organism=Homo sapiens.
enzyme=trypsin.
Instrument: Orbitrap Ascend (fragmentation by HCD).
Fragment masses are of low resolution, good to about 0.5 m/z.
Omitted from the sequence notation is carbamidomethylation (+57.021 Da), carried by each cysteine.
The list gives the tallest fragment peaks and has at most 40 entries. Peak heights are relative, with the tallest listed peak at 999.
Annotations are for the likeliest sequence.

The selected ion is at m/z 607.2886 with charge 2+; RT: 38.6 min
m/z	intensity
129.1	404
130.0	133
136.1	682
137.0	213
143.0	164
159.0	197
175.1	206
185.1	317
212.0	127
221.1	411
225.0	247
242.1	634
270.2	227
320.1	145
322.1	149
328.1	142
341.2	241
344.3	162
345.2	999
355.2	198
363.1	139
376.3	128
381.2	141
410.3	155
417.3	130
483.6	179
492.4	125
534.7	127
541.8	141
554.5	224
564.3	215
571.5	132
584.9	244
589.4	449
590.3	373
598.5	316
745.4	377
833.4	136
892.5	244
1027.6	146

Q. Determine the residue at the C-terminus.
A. Arginine, R.

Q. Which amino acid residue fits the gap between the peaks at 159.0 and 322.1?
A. Subtraction gives 163.1, which matches the residue mass of tyrosine (Y) (163.1).

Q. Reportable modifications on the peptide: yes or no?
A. Yes, this peptide carries a heavy SILAC label on R11.

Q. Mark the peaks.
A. 185.1 y1, 242.1 y2, 355.2 y3, 745.4 y7, 892.5 y8, 159.0 b2, 322.1 b3, 225.0 y2-17, 598.5 parent-18^2, 136.1 Imm-Y

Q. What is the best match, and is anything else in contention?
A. TGYFSSTDLGR[Label:13C(6)15N(4)] (0.99)